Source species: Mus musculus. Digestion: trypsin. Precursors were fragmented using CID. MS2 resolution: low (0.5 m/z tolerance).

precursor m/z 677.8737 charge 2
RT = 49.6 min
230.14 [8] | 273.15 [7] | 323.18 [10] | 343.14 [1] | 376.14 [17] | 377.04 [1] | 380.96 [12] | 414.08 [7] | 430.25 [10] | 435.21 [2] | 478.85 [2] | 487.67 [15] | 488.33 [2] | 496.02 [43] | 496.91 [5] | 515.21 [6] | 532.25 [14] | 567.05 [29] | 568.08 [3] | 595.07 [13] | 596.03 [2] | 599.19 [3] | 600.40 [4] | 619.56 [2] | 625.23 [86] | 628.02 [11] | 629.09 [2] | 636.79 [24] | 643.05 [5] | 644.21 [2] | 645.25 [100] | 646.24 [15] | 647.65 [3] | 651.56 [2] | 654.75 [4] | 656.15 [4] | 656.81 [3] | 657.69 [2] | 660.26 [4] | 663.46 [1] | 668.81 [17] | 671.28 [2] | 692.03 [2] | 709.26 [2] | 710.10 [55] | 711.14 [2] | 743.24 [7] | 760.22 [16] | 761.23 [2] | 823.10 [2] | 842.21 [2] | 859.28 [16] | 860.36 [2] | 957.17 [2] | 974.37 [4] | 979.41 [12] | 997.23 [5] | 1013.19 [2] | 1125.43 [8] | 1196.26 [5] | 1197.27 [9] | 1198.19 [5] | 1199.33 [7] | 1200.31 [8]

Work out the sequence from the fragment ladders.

The precursor ion at m/z 677.8737 carries charge 2+, so its neutral mass is 1353.733 Da.

Series: y; read from: C-terminus; start: water plus a proton (19.018):
y1 376.14: +357.12 = K(+229.16)
y2 532.25: +156.11 = R
y3 645.25: +113.00 = L/I
y4 760.22: +114.97 = D
y5 859.28: +99.06 = V
y6 974.37: +115.09 = D
From the last y ion to the intact peptide (MH+): 380.37 = an unresolved gap

Take a proton (1.007) as the start and read the b series from the N-terminus:
b? 380.96: +379.95 = an unresolved gap
b? 496.02: +115.06 = D
b? 595.07: +99.05 = V
b? 710.10: +115.03 = D
b? 979.41: +269.31 = tentatively L/I + R, order unknown
Spacing between the final b ion and MH+ minus water: 357.32 = K(+229.16)

These steps get as far as {379.95}DVDLRK(+229.16), leaving the gaps open. Any L could be I.

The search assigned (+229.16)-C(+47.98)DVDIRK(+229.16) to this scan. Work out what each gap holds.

379.95: (+229.16)-C(+47.98), 380.157 by calculation
The whole peptide comes to 1353.733 Da, against 1353.733 measured.

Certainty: 0.90
Peak identities:
ion	m/z
y1	376.14
y2	532.25
y3	645.25
y4	760.22
y5	859.28
y5++	430.25
y6	974.37
y6++	487.67
b1	380.96
b2	496.02
b3	595.07
b4	710.10
b6	979.41
y2-NH3	515.21
y4-NH3	743.24
b4-H2O	692.03
a3	567.05
parent-H2O++	668.81
y1 iso1	377.04
b2 iso1	496.91
b3 iso1	596.03
y3 iso1	646.24
b4 iso1	711.14
y4 iso1	761.23
y5 iso1	860.36